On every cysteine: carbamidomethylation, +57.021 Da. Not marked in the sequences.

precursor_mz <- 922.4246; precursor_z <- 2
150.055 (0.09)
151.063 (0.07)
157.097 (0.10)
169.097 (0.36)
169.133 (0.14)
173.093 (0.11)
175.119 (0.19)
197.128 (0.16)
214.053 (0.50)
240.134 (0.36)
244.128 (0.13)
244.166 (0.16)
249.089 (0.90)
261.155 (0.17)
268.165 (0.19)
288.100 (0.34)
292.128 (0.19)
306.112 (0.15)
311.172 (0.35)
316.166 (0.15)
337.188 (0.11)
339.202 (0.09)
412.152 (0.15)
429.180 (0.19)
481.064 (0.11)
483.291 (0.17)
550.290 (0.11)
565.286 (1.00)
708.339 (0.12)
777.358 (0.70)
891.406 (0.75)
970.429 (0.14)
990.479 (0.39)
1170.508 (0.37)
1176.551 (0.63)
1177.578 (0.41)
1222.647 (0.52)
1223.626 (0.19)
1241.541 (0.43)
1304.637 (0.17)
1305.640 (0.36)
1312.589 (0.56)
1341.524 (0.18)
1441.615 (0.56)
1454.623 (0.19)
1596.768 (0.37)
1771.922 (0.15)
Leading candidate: TM[Oxidation]YQQSVVNPDGFWR
Est. probability: 0.99
Chemical formula: C82H118N22O25S
Theoretical neutral mass: 1842.8359 Da
Error: -0.7 ppm
Share of listed intensity explained: 34%
Backbone bonds with an ion: 8 of 14
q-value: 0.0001
Fragment assignments:
* 175.119 = y1 +R
* 565.286 = y4 +GFW
* 777.358 = y6 +PD
* 891.406 = y7 +N
* 990.479 = y8 +V
* 1304.637 = y11 +QSV
* 249.089 = b2 +TM[Oxidation]
* 412.152 = b3 +Y
* 708.339 = y12-NH3++
* 311.172 = internal VNP

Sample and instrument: Species of origin: Pseudomonas aeruginosa PAO1. Peptides were produced with trypsin as the protease. Recorded on Q Exactive.